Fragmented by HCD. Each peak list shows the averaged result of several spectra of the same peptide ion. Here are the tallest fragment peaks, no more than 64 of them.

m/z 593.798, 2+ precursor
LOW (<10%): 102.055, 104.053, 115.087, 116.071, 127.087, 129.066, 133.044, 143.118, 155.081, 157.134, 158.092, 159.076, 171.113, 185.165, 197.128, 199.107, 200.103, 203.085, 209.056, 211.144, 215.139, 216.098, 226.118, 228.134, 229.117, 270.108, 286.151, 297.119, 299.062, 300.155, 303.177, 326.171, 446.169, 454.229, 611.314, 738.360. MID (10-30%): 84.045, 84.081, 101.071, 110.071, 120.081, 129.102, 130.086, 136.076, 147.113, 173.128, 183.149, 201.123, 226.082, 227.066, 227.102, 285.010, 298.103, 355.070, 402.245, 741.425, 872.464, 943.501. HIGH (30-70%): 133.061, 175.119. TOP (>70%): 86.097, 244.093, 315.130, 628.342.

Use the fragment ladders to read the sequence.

Taking the precursor at m/z 593.798 with its charge of 2+, we get a neutral mass of 1185.581 Da.

y series, read from the C-terminus, starting from water plus a proton (19.018):
y1 175.119: +156.101 = R
y2 303.177: +128.058 = Q
y3 402.245: +99.068 = V
y5 628.342: +226.097 = maybe E + P; order not shown
y6 741.425: +113.083 = L/I
y7 872.464: +131.039 = M
y8 943.501: +71.037 = A
Subtracting the last y ion from MH+: 243.09 = maybe D + Q, or E + N, or G + W; order not shown

b series, read from the N-terminus, beginning at a proton (1.007):
b2 244.093: +243.086 = maybe D + Q, or E + N, or G + W; order not shown
b3 315.130: +71.037 = A
b4 446.169: +131.039 = M

These steps get as far as [gap 243.086]AML[gap 226.097]VQR, leaving the gaps open. I and L are not distinguished.

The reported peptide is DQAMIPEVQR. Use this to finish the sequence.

- DQ: calculated 243.086, observed 243.086
- PE: calculated 226.095, observed 226.097
The peptide's calculated mass is 1185.581 Da.

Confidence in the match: 99%
Peaks accounted for:
ion	m/z
y1	175.12
y2	303.18
y3	402.25
y5	628.34
y6	741.43
y7	872.46
y8	943.50
b2	244.09
b3	315.13
b4	446.17
y1-NH3	158.09
y2-NH3	286.15
y5-NH3	611.31
b2-H2O	226.08
b2-NH3	227.07
b3-H2O	297.12
b3-NH3	298.10
a2	216.10
internal-IP-CO	183.15
internal-PE-CO	199.11
internal-QA	200.10
internal-EV-CO	201.12
internal-AM	203.09
internal-IP	211.14
internal-PE	227.10
internal-VQ	228.13
internal-EV	229.12
internal-PEV	326.17
internal-PEVQ	454.23
imm(E-H2O)	84.05
imm(L/I)	86.10
imm(Q)	101.07
imm(E)	102.06
imm(M)	104.05